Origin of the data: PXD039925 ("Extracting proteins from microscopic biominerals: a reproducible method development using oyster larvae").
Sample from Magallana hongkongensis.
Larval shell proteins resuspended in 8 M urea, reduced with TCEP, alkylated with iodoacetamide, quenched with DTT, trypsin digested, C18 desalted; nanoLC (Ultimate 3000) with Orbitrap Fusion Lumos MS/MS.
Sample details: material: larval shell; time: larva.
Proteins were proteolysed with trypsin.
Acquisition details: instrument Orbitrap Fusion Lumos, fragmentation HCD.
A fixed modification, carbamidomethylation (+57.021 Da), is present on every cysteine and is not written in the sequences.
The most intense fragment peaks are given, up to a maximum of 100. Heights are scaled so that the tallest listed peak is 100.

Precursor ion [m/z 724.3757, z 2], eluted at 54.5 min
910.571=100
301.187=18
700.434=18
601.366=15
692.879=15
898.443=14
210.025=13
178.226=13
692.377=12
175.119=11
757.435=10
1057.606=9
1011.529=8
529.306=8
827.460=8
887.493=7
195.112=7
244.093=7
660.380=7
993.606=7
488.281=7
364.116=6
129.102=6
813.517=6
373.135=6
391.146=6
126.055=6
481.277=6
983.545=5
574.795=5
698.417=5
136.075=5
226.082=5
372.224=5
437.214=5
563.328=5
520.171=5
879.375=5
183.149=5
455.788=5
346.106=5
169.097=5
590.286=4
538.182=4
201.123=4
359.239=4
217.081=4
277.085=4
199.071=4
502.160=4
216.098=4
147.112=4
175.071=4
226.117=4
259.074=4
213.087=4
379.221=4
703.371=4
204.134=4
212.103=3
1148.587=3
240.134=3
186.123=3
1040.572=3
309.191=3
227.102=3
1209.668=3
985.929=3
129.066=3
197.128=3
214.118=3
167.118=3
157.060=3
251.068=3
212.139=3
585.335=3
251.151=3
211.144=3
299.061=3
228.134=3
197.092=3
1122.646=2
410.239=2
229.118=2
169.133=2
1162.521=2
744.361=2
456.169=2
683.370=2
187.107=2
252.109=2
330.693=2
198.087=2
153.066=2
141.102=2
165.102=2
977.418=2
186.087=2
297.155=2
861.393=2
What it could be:
1. SSSEM(+15.99)PIVLEAIR: 0.99
Modifications: oxidation on M5 | Precursor error: -1.4 ppm | Intensity explained: 45% | Observed mass: 1446.737 Da | Residues the ladder does not order: S3-E4, A11-I12
Peaks accounted for: 157.060 b2-H2O, 175.071 b2, 175.119 y1, 244.093 b3-H2O, 346.106 int SEM(+15.99)-H2O, 359.239 y3, 364.116 int SEM(+15.99), 373.135 b4-H2O, 391.146 b4, 455.788 y8++, 488.281 y4, 520.171 b5-H2O, 529.306 y9++, 538.182 b5, 601.366 y5, 692.377 prec-CH4SO++, 692.879 prec-CH4SO++ isotope, 700.434 y6, 813.517 y7, 910.571 y8, 993.606 y9-CH4SO, 1040.572 y9-NH3, 1057.606 y9, 1122.646 y10-CH4SO